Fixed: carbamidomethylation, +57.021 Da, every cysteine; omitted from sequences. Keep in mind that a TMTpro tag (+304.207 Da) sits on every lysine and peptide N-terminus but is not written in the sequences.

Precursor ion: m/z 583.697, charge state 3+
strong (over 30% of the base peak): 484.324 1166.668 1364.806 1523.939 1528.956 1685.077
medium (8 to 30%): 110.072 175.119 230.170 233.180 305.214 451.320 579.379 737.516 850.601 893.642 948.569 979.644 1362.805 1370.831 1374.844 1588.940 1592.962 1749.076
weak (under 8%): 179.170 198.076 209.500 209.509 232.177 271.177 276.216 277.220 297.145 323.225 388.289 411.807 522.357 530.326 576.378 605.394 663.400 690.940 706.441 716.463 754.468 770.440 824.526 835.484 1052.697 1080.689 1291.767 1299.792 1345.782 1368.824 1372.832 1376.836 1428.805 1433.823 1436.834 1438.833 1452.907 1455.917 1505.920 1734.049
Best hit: KLETM(ox)AK (90%)
PTMs: oxidation on M5
Molecular formula: C59[13C]21H140N12[15N]6O21S
Calculated mass: 1748.0688 Da
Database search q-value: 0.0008
Protein: Nuclear mitotic apparatus protein 1 isoform X1 (NUMA1, A0A9F5J818)
Organism: Python bivittatus
Observed mass: 1748.069 Da
Labelled peaks:
451.320  y1+
522.357  y2+
770.440  y4+
737.516  b1+
850.601  b2+
979.644  b3+
1080.689  b4+
605.394  y3-CH4SO+
706.441  y4-CH4SO+
835.484  y5-CH4SO+
948.569  y6-CH4SO+
1052.697  a4+
1749.076  prec+
305.214  cleaved tag

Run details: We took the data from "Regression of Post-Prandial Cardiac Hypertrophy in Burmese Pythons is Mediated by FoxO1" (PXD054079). The origin of the sample is Python bivittatus. The sample: material: heart ventricle tissue; mixed: pooled feeding timepoints (TMT multiplex). Digestion enzyme: trypsin. Instrument = Q Exactive HF-X. Fragment peaks have been charge-reduced to 1+ wherever their charge could be determined.